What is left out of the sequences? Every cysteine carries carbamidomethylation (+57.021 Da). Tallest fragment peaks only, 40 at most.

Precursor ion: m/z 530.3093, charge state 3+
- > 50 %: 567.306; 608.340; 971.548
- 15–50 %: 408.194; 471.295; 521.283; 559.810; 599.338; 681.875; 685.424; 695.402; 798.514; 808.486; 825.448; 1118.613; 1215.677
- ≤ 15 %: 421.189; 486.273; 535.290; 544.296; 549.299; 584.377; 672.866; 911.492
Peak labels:
408.194	int. PFY
471.295	b4
486.273	y7 2+
549.299	y4-H2O
559.810	y8 2+
567.306	y4
608.340	y9 2+
681.875	y10 2+
695.402	y5
808.486	y6
971.548	y7
1118.613	y8
1215.677	y9
Suggested sequence: ILFPFYLKPWHK (confidence 0.99)
Calculated monoisotopic mass: 1587.8966 Da
Share of listed intensity explained: 75%
Bond coverage: 7 of 11
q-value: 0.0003
Protein: Protein TIC 214 (TIC214, P56785)
Protein positions: 849-860
Neutral mass: 1587.906 Da
Order not shown by the fragments: P9-K12

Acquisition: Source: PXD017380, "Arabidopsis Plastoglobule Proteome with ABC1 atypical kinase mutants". Derived from Arabidopsis thaliana. Sample conditions: strain: Col-0; time: 2.5 weeks growth; medium: soil, 16 hour photoperiod. Peptides were generated by digestion with trypsin. Acquisition instrument: Q Exactive.